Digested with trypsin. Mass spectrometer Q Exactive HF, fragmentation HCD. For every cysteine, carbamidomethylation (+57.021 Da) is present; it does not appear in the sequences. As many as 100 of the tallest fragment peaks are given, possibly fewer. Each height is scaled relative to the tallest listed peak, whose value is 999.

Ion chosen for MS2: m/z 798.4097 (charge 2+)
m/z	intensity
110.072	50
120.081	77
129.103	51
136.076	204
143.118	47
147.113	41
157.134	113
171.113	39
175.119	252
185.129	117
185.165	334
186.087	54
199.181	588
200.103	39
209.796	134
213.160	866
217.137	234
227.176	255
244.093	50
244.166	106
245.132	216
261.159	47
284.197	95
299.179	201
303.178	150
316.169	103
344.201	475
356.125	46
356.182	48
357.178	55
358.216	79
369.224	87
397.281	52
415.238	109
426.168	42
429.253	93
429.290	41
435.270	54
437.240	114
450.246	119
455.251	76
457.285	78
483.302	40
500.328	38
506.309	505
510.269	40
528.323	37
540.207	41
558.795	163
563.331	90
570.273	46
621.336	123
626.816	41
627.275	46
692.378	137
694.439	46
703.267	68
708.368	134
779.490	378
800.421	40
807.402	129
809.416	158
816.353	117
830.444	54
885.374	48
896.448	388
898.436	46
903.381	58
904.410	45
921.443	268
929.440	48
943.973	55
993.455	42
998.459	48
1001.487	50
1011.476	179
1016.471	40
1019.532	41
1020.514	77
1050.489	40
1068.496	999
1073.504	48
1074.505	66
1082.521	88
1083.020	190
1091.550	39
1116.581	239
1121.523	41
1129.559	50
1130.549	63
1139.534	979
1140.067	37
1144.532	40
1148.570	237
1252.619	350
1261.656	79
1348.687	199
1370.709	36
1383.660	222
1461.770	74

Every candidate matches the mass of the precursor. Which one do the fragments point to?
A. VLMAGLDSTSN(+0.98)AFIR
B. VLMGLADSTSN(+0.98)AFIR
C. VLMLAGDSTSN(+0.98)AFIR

Answer: C
b and y ions matched to peaks: 14 for A, 14 for B and 18 for C.

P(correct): 99%
Fragment assignments: 1068.496 (y10), 1139.534 (y11), 213.160 (b2), 506.309 (y4), 344.201 (b3), 896.448 (y8), 1252.619 (y12), 185.165 (a2), 175.119 (y1), 217.137 (int LM-CO), 1383.660 (y13), 245.132 (int LM), 1011.476 (y9), 809.416 (y7), 708.368 (y6), 621.336 (y5), 185.129 (int LA), 157.134 (int LA-CO), 316.169 (int MLA), 429.253 (int LMLA), 358.216 (int LML), 457.285 (b4), 120.081 (imm. F), 357.178 (int LAGD), 435.270 (y3), 244.093 (int AGD), 261.159 (int FI), 570.273 (y11²⁺), 429.290 (a4), 1121.523 (y11-H2O), 626.816 (y12²⁺), 1050.489 (y10-H2O), 500.328 (a5), 528.323 (b5)